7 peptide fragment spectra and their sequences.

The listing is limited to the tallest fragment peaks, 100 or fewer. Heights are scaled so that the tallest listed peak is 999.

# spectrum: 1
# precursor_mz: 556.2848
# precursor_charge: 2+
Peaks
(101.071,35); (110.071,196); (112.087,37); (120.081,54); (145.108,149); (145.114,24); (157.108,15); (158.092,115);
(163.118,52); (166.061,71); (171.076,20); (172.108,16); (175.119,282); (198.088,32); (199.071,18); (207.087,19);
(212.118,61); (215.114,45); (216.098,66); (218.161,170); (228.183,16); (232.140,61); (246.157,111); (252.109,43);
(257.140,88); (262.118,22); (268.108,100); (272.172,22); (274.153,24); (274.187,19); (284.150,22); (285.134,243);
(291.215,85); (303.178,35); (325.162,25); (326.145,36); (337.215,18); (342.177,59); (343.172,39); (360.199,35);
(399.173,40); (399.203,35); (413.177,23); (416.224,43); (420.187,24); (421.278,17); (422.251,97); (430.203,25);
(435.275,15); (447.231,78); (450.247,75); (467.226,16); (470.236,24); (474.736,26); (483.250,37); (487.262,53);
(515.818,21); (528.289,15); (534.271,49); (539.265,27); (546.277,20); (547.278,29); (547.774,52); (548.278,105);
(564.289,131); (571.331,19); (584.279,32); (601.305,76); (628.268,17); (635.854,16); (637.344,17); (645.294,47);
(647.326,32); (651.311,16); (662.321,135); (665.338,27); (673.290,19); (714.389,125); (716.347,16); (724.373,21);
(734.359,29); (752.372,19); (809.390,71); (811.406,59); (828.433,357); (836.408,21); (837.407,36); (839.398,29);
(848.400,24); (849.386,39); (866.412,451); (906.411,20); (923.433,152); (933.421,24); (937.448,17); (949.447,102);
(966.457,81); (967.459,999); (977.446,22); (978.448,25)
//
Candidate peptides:
1. [iTRAQ4plex]-TGFNTSQGR - very high, 99%
Theoretical neutral mass: 1110.5540 Da; Precursor error: +1.0 ppm; Cleavages seen: 8 of 8; Order not shown by the fragments: none
What each peak is:
* 101.071 = immonium Q
* 112.087 = immonium R-NH3
* 120.081 = immonium F
* 145.108 = cleaved tag
* 157.108 = y1-H2O
* 158.092 = y1-NH3
* 175.119 = y1
* 215.114 = y2-NH3
* 218.161 = a1
* 232.140 = y2
* 246.157 = b1
* 303.178 = b2
* 343.172 = y3-NH3
* 360.199 = y3
* 420.187 = internal-GFNT
* 422.251 = a3
* 430.203 = y4-NH3
* 447.231 = y4
* 450.247 = b3
* 546.277 = b4-H2O
* 547.278 = precursor-H2O++
* 547.774 = precursor-NH3++
* 548.278 = y5
* 564.289 = b4
* 637.344 = a5
* 645.294 = y6-NH3
* 647.326 = b5-H2O
* 662.321 = y6
* 665.338 = b5
* 724.373 = a6
* 734.359 = b6-H2O
* 752.372 = b6
* 809.390 = y7
* 848.400 = y8-H2O
* 849.386 = y8-NH3
* 866.412 = y8
* 937.448 = b8

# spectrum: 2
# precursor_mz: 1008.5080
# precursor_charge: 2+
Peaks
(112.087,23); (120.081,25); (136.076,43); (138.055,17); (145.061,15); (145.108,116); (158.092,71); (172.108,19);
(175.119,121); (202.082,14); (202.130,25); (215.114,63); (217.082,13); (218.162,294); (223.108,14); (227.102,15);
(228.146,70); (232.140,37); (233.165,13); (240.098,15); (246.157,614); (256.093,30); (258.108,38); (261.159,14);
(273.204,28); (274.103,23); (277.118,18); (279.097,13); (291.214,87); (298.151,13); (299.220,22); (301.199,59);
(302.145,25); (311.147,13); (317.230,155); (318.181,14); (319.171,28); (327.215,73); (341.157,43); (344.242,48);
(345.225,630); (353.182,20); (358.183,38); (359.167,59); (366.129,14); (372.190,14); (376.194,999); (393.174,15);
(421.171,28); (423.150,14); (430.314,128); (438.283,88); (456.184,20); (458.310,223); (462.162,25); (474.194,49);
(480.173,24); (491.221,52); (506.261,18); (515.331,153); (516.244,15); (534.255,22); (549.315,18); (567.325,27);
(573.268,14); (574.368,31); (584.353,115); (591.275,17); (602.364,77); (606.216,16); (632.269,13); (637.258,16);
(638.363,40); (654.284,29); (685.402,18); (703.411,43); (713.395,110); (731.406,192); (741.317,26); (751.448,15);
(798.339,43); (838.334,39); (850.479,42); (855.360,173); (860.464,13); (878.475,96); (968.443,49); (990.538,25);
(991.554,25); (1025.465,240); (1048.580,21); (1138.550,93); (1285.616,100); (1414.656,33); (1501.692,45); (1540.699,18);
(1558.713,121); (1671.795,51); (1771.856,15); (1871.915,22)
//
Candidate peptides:
1. [iTRAQ4plex]-TVIGSEFIGIGGSYDGSGR - very high, 99%
Theoretical neutral mass: 2015.0082 Da; Precursor error: -3.3 ppm; Cleavages seen: 18 of 18; Order not shown by the fragments: none
What each peak is:
* 112.087 = immonium R-NH3
* 120.081 = immonium F
* 136.076 = immonium Y
* 145.061 = internal-GS
* 145.108 = cleaved tag
* 158.092 = y1-NH3
* 175.119 = y1
* 202.082 = internal-GGS
* 215.114 = y2-NH3
* 217.082 = internal-SE
* 218.162 = a1
* 232.140 = y2
* 233.165 = internal-FI-CO
* 246.157 = b1
* 256.093 = internal-GSE-H2O
* 261.159 = internal-FI
* 274.103 = internal-GSE
* 277.118 = internal-EF
* 279.097 = internal-YD
* 302.145 = y3-NH3
* 317.230 = a2
* 318.181 = internal-FIG
* 319.171 = y3
* 327.215 = b2-H2O
* 345.225 = b2
* 358.183 = y4-H2O
* 359.167 = y4-NH3
* 366.129 = internal-SYD
* 376.194 = y4
* 421.171 = internal-GSEF
* 423.150 = internal-GSYD
* 430.314 = a3
* 458.310 = b3
* 474.194 = y5-NH3
* 491.221 = y5
* 515.331 = b4
* 574.368 = a5
* 584.353 = b5-H2O
* 602.364 = b5
* 637.258 = y6-NH3
* 654.284 = y6
* 703.411 = a6
* 713.395 = b6-H2O
* 731.406 = b6
* 741.317 = y7
* 798.339 = y8
* 838.334 = y9-NH3
* 850.479 = a7
* 855.360 = y9
* 860.464 = b7-H2O
* 878.475 = b7
* 968.443 = y10
* 991.554 = b8
* 1025.465 = y11
* 1048.580 = b9
* 1138.550 = y12
* 1285.616 = y13
* 1414.656 = y14
* 1501.692 = y15
* 1540.699 = y16-H2O
* 1558.713 = y16
* 1671.795 = y17

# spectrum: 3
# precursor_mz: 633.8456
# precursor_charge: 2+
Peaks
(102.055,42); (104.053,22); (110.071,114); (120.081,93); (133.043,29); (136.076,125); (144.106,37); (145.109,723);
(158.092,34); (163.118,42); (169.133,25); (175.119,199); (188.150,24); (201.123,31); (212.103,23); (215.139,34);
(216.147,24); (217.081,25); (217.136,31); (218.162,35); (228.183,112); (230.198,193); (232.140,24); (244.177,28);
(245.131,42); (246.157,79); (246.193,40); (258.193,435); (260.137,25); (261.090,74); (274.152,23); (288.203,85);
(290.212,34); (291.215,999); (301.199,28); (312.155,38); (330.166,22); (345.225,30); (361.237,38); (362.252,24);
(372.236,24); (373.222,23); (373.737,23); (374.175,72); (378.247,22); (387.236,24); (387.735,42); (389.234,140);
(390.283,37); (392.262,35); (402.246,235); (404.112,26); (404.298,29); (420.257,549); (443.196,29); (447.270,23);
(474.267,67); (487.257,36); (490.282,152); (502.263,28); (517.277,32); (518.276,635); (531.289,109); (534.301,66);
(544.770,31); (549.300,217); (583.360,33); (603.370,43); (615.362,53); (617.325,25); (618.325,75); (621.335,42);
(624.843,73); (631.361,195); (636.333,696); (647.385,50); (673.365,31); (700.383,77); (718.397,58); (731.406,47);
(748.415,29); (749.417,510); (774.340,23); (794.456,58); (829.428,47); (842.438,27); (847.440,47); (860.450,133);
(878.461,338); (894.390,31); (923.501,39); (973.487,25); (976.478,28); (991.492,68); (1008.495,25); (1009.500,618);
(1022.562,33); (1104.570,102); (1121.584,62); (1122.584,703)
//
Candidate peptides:
1. [iTRAQ4plex]-LMELSEEK[iTRAQ4plex] - very high, 99%
Theoretical neutral mass: 1265.6781 Da; Precursor error: -1.1 ppm; Cleavages seen: 7 of 7; Order not shown by the fragments: none
What each peak is:
* 102.055 = immonium E
* 104.053 = immonium M
* 145.109 = cleaved tag
* 201.123 = internal-LS
* 217.081 = internal-SE
* 230.198 = a1
* 258.193 = b1
* 261.090 = internal-ME
* 291.215 = y1
* 312.155 = internal-ELS-H2O
* 330.166 = internal-ELS
* 361.237 = a2
* 374.175 = internal-MEL
* 389.234 = b2
* 402.246 = y2-H2O
* 420.257 = y2
* 490.282 = a3
* 518.276 = b3
* 531.289 = y3-H2O
* 549.300 = y3
* 603.370 = a4
* 618.325 = y4-H2O
* 624.843 = precursor-H2O++
* 631.361 = b4
* 636.333 = y4
* 700.383 = b5-H2O
* 718.397 = b5
* 731.406 = y5-H2O
* 749.417 = y5
* 829.428 = b6-H2O
* 847.440 = b6
* 860.450 = y6-H2O
* 878.461 = y6
* 976.478 = b7
* 991.492 = y7-H2O
* 1009.500 = y7

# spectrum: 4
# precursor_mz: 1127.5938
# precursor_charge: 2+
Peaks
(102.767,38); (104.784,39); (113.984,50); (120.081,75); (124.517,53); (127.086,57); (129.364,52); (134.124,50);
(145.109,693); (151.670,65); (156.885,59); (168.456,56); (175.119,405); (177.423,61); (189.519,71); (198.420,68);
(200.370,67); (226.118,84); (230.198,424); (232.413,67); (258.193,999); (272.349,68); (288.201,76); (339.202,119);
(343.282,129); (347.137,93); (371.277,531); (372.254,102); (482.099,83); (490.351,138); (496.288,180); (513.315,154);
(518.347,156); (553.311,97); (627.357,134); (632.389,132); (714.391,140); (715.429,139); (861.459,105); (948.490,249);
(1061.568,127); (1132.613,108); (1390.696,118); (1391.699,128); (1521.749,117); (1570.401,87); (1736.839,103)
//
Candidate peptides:
1. [iTRAQ4plex]-LIFGGTMGSNALSFSGGPGALR - very high, 99%
Theoretical neutral mass: 2253.1698 Da; Precursor error: +1.5 ppm; Cleavages seen: 15 of 21; Order not shown by the fragments: G8-N10, P18-A20
What each peak is:
* 120.081 = immonium F
* 145.109 = cleaved tag
* 175.119 = y1
* 226.118 = internal-PGA
* 230.198 = a1
* 258.193 = b1
* 288.201 = y2
* 339.202 = internal-PGAL
* 343.282 = a2
* 347.137 = internal-GGTM
* 371.277 = b2
* 490.351 = a3
* 496.288 = y5-NH3
* 513.315 = y5
* 518.347 = b3
* 553.311 = y6-NH3
* 627.357 = y7
* 632.389 = b5
* 714.391 = y8
* 715.429 = b6-H2O
* 861.459 = y9
* 948.490 = y10
* 1061.568 = y11
* 1132.613 = y12
* 1390.696 = y15
* 1391.699 = y15 isotope
* 1521.749 = y16
* 1736.839 = y19

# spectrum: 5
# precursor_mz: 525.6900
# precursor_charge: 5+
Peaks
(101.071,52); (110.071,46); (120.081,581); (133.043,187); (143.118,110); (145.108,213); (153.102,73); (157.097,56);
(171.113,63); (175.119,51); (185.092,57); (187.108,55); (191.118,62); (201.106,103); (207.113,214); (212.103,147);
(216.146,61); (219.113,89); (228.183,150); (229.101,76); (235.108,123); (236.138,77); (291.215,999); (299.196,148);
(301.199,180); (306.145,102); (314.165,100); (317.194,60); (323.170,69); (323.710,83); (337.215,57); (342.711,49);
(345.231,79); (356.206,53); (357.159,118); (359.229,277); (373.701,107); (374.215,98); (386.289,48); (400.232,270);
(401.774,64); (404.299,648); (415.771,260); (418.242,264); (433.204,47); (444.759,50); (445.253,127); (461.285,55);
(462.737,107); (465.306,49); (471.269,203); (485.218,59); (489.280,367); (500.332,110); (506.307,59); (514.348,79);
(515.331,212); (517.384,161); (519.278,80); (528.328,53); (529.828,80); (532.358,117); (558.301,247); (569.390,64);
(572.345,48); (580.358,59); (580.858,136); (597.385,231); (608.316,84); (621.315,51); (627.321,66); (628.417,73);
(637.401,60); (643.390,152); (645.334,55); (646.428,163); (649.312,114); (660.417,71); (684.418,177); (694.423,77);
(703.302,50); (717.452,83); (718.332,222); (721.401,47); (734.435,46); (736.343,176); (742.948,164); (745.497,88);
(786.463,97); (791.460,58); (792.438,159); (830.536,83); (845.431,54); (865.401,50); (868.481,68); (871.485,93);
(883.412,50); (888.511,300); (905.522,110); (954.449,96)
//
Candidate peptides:
1. [iTRAQ4plex]-ATTAC[Carbamidomethyl]SFAVSPNLK[iTRAQ4plex]PMQQIK[iTRAQ4plex] - very high, 99%
Theoretical neutral mass: 2623.4191 Da; Precursor error: -2.1 ppm; Cleavages seen: 19 of 19; Order not shown by the fragments: none
What each peak is:
* 101.071 = immonium Q
* 120.081 = immonium F
* 133.043 = immonium C(cam)
* 143.118 = internal-AV-CO
* 145.108 = cleaved tag
* 157.097 = internal-SP-CO
* 171.113 = internal-AV
* 185.092 = internal-SP
* 187.108 = internal-VS
* 191.118 = internal-FA-CO
* 201.106 = internal-PM-CO
* 207.113 = internal-SF-CO
* 212.103 = internal-PN
* 216.146 = b1
* 219.113 = internal-FA
* 229.101 = internal-PM
* 235.108 = internal-SF
* 291.215 = y1
* 306.145 = internal-SFA
* 317.194 = b2
* 357.159 = internal-PMQ
* 386.289 = y2-H2O
* 400.232 = b3-H2O
* 404.299 = y2
* 418.242 = b3
* 444.759 = y6++
* 461.285 = a4
* 471.269 = b4-H2O
* 485.218 = internal-PMQQ
* 489.280 = b4
* 500.332 = internal-NLK[iTRAQ4plex]
* 514.348 = y3-H2O
* 515.331 = y3-NH3
* 532.358 = y3
* 572.345 = y7-NH3++
* 580.858 = y7++
* 597.385 = internal-PNLK[iTRAQ4plex]
* 621.315 = a5
* 637.401 = y8++
* 643.390 = y4-NH3
* 649.312 = b5
* 660.417 = y4
* 694.423 = y9++
* 718.332 = b6-H2O
* 734.435 = y10-NH3++
* 736.343 = b6
* 742.948 = y10++
* 786.463 = y11++
* 791.460 = y5
* 865.401 = b7-H2O
* 871.485 = y6-NH3
* 883.412 = b7
* 888.511 = y6
* 954.449 = b8

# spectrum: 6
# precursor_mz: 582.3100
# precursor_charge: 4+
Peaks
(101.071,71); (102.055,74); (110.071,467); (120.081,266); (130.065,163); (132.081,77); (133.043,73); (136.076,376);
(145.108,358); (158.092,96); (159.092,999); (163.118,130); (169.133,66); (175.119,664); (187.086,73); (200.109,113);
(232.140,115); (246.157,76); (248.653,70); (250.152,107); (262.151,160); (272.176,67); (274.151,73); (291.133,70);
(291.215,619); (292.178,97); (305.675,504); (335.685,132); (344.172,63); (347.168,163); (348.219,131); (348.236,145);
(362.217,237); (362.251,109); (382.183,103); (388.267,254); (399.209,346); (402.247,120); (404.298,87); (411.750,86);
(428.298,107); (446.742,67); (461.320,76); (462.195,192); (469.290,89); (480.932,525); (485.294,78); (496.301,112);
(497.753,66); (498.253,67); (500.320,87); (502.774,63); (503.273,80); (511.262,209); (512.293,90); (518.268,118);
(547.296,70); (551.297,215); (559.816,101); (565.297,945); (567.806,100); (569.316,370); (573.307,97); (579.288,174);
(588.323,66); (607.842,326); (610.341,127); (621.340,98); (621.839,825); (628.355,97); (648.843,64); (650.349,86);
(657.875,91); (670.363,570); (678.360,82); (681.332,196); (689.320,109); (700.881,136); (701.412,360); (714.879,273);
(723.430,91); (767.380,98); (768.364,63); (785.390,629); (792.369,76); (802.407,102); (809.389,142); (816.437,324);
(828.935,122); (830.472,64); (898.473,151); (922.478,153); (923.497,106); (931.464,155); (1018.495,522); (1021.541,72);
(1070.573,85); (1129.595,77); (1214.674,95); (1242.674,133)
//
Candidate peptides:
1. [iTRAQ4plex]-FSTGGPNRPAIWIDTGIHSR - very high, 99%
Theoretical neutral mass: 2325.2100 Da; Precursor error: +0.4 ppm; Cleavages seen: 11 of 19; Order not shown by the fragments: S2-A10
What each peak is:
* 110.071 = immonium H
* 120.081 = immonium F
* 145.108 = cleaved tag
* 158.092 = y1-NH3
* 159.092 = immonium W
* 175.119 = y1
* 200.109 = y3++
* 262.151 = y2
* 292.178 = b1
* 335.685 = y6++
* 382.183 = y3-NH3
* 399.209 = y3
* 512.293 = y4
* 565.297 = b10++
* 569.316 = y5
* 621.839 = b11++
* 670.363 = y6
* 714.879 = b12++
* 767.380 = y7-H2O
* 768.364 = y7-NH3
* 785.390 = y7
* 828.935 = b14++
* 898.473 = y8
* 1129.595 = b10
* 1214.674 = a11
* 1242.674 = b11

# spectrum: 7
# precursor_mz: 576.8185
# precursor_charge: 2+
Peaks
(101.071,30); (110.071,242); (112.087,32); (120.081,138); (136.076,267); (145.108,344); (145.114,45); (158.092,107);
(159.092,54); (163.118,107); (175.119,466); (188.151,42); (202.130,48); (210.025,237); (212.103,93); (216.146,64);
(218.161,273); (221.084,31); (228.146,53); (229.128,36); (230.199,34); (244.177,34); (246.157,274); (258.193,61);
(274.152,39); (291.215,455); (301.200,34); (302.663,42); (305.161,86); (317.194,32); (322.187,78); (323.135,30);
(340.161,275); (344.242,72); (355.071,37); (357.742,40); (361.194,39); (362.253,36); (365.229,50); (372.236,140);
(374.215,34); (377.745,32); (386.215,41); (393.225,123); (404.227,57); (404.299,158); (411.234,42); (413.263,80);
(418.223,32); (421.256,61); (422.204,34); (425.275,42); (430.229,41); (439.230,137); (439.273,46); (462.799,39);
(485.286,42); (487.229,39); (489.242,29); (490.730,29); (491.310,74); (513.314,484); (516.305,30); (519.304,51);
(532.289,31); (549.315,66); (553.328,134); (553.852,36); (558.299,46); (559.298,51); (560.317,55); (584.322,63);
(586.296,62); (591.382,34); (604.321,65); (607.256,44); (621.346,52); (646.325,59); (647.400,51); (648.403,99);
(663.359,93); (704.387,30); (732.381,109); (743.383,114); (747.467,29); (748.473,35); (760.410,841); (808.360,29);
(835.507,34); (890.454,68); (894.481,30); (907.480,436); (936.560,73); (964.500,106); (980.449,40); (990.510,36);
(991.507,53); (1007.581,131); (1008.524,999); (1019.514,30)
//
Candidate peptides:
1. [iTRAQ4plex]-TFPNQVFR - very high, 99%
Theoretical neutral mass: 1151.6209 Da; Precursor error: +1.3 ppm; Cleavages seen: 7 of 7; Order not shown by the fragments: none
What each peak is:
* 101.071 = immonium Q
* 112.087 = immonium R-NH3
* 120.081 = immonium F
* 145.108 = cleaved tag
* 158.092 = y1-NH3
* 175.119 = y1
* 218.161 = a1
* 246.157 = b1
* 305.161 = y2-NH3
* 322.187 = y2
* 340.161 = internal-PNQ
* 365.229 = a2
* 393.225 = b2
* 404.227 = y3-NH3
* 421.256 = y3
* 439.230 = internal-PNQV
* 487.229 = internal-FPNQ
* 489.242 = internal-NQVF
* 532.289 = y4-NH3
* 549.315 = y4
* 586.296 = internal-PNQVF
* 604.321 = b4
* 646.325 = y5-NH3
* 663.359 = y5
* 704.387 = a5
* 732.381 = b5
* 743.383 = y6-NH3
* 760.410 = y6
* 890.454 = y7-NH3
* 907.480 = y7

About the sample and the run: The analysed material came from Mus musculus. Experimental condition: material: sperm; itraq mix: Cmtm4 knockout and wild type. Enzyme used for proteolysis: trypsin. What were the spectra measured on? Q Exactive.